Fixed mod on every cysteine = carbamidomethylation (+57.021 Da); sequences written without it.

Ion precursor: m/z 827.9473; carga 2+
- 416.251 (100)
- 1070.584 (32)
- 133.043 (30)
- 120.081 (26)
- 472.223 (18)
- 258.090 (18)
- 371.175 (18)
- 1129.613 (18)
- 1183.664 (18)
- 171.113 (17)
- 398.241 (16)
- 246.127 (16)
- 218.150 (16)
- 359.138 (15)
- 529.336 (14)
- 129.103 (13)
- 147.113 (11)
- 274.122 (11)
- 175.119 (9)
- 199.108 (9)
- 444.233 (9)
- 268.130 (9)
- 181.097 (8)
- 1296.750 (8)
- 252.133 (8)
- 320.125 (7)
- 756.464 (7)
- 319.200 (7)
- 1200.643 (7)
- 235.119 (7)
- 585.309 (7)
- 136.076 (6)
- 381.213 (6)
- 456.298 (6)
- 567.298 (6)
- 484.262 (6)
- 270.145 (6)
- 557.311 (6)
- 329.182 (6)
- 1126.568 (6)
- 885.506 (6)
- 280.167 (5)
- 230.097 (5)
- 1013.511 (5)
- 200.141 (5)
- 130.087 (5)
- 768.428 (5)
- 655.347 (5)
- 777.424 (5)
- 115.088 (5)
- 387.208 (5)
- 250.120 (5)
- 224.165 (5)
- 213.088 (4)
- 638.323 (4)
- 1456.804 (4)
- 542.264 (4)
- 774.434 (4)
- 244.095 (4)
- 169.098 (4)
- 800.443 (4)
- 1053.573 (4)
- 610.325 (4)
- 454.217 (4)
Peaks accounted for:
ion	m/z
y1+	147.113
y2+	218.150
y3+	319.200
y4+	416.251
y5+	529.336
y7+	756.464
y8+	885.506
y10+	1070.584
y11+	1183.664
y12+	1296.750
y13+	1456.804
y14++	777.424
b2+	199.108
b3+	359.138
b4+	472.223
b5+	585.309
b10+	1126.568
y1-H2O+	129.103
y1-NH3+	130.087
y2-H2O+	200.141
y4-H2O+	398.241
y10-NH3+	1053.573
y14-H2O++	768.428
b2-H2O+	181.097
b4-H2O+	454.217
b5-H2O+	567.298
a2+	171.113
a5+	557.311
int(PC-CO)	230.097
int(EN)	244.095
int(CL-CO)	246.127
int(PTA-H2O)	252.133
int(PC)	258.090
int(PTA)	270.145
int(CL)	274.122
int(PCL)	371.175
int(CLL)	387.208
int(PCLL)	484.262
immonium C(cam)	133.043
Proposed peptides:
* TPCLLGQENLLPTAK 99%
Elemental formula: C72H123N19O23S; Precursor error: +2.4 ppm; Intensity explained: 74%; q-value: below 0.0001; Observed mass: 1653.880 Da; Residues the ladder does not order: G6-Q7, N9-L10

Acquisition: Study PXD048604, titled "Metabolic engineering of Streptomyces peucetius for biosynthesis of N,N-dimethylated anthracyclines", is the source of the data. Derived from Streptomyces peucetius subsp. caesius. Peptides were produced with trypsin as the protease. The measurements used Q Exactive HF as the mass spectrometer and HCD for fragmentation.